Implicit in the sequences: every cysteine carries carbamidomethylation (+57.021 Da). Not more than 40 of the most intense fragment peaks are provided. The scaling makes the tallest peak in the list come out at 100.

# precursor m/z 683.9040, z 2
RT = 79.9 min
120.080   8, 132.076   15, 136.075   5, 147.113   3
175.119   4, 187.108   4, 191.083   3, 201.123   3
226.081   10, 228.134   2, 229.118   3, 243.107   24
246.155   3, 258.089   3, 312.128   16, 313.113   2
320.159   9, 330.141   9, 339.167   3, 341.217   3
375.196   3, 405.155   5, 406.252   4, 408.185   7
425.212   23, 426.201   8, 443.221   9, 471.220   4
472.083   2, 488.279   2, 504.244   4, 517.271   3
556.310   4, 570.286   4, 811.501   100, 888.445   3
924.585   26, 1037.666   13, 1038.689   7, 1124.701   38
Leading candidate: NQSLIPLLLEAR - 0.99
Modified residues: none | Molecular formula: C61H107N17O18 | Share of listed intensity explained: 75% | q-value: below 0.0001 | Source protein: Ankyrin repeat domain-containing protein 22 (ANKRD22, Q5VYY1) | Position in protein: 147-158 | Species: Homo sapiens | Precursor neutral mass: 1365.793 Da | Order not fixed by the main ion series: N1-Q2, P6-L8
Fragment ions: 175.119 = y1, 201.123 = int SL, 226.081 = b2-NH3, 243.107 = b2, 246.155 = y2, 312.128 = b3-H2O, 313.113 = b3-NH3, 330.141 = b3, 375.196 = y3, 406.252 = y7++, 425.212 = b4-H2O, 426.201 = b4-NH3, 443.221 = b4, 488.279 = y4, 556.310 = b5, 811.501 = y7, 924.585 = y8, 1037.666 = y9, 1124.701 = y10

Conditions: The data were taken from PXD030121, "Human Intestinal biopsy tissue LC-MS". In terms of species, the sample is from Homo sapiens. Conditions of this sample: material: colon biopsy tissue; clinical group: severe ulcerative colitis; treatment: none (no infliximab history). Proteolytic enzyme: trypsin. The measurements used Orbitrap Exploris 480 as the mass spectrometer and HCD for fragmentation.